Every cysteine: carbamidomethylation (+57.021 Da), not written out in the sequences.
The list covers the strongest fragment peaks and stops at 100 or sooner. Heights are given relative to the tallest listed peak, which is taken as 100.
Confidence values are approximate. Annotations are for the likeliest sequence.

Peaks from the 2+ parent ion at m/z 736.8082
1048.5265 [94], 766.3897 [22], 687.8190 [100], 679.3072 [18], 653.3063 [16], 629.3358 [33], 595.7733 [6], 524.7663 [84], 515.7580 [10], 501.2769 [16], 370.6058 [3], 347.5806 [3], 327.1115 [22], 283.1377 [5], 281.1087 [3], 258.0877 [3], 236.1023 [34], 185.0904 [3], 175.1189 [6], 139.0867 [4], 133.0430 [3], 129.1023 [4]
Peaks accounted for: Imm-C(cam) = 133.0430, y_1 = 175.1189, internal PC = 258.0877, internal PGQ = 283.1377, b_3-H3PO4 = 327.1115, y_5 = 501.2769, y_11-H2O^2 = 515.7580, y_11^2 = 524.7663, y_12-H2O^2 = 595.7733, y_7 = 629.3358, y_13^2 = 653.3063, p-H3PO4^2 = 687.8190, y_8 = 766.3897, y_11 = 1048.5265
Peptide candidates: {"S(ph)PCPGQHGAPASAR": "90%"}
Chemical formula: C56H90N21O22PS
Calculated mass: 1471.6028 Da
Precursor mass error: -0.6 ppm
Share of listed intensity explained: 86%
Protein match: Transmembrane channel-like protein 8 (TMC8, Q8IU68)
Protein's organism: Homo sapiens
Residues the ladder does not order: P2-C3, P4-Q6, G8-A9, P10-A13

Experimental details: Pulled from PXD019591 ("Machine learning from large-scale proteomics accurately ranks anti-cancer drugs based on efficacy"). The sample was prepared from Homo sapiens. The sample: material: cancer cell line. For digestion, trypsin was used. Instrument | Q Exactive Plus.